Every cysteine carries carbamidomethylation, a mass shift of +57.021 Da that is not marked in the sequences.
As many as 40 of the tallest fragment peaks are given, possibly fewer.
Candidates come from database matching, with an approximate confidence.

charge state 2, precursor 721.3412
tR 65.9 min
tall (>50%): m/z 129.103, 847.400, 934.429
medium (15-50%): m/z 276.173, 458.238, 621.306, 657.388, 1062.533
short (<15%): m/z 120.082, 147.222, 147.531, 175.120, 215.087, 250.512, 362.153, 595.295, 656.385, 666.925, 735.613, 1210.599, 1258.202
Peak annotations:
175.120	y1 +R
458.238	y4 +PEG
621.306	y5 +Y
847.400	y7 +PE
934.429	y8 +S
1062.533	y9 +K
595.295	b5
215.087	b2-18
362.153	b3-18
276.173	int(FK)
120.082	Imm-F
Proposed sequence: MTFKSPEYPEGR (prob. 90%)
Modified residues: none | Precursor mass error: -2.0 ppm | Bonds covered: 6 of 11 | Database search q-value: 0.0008 | Source protein: Acetyl-CoA carboxylase 1 (ACACA, Q13085) | Protein positions: 1664-1675 | Species: Homo sapiens | Observed mass: 1440.668 Da | Stretches of unproven order: M1-F3, P6-E7, P9-G11

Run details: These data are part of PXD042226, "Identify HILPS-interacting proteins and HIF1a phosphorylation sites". Species of origin: Homo sapiens. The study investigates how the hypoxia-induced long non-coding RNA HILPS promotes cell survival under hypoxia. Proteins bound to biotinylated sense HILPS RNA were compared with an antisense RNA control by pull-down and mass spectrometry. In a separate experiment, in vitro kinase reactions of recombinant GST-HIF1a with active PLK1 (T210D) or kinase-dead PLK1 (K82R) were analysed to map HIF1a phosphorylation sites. Conditions of this sample: material: RNA pull-down eluate; treatment: bait: biotinylated antisense HILPS RNA (control). The digest was prepared with trypsin. Instrument = Q Exactive; fragmentation = HCD.